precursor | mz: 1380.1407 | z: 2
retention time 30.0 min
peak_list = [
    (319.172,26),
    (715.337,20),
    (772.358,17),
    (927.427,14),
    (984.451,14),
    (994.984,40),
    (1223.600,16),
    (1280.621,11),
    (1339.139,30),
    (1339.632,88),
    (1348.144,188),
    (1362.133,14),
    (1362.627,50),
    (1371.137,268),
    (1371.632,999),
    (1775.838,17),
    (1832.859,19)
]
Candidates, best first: {"QGPSGASGERGPP[+15.9949]GPMGPP[+15.9949]GLAGPP[+15.9949]GESGR": "25%"}
Annotation:
319.172	y_3
715.337	y_7
772.358	y_8
927.427	b_10
984.451	b_11
994.984	y_21^2
1223.600	y_13
1280.621	y_14
1371.137	parent-H2O^2
1371.632	parent-NH3^2
1775.838	y_19
1832.859	y_20

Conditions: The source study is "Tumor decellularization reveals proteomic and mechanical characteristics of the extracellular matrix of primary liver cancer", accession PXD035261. Organism(s): Homo sapiens. The study characterizes the extracellular matrix of primary liver cancers (hepatocellular carcinoma and cholangiocarcinoma) by decellularizing tumor and adjacent liver tissue and profiling the matrix proteome, alongside mechanical testing. Tumor and adjacent non-tumor matrix scaffolds from patients were analyzed by label-free proteomics, some with repeat injections. The peptides come from proteins digested with trypsin. Instrument: Orbitrap Fusion Lumos (fragmentation by HCD).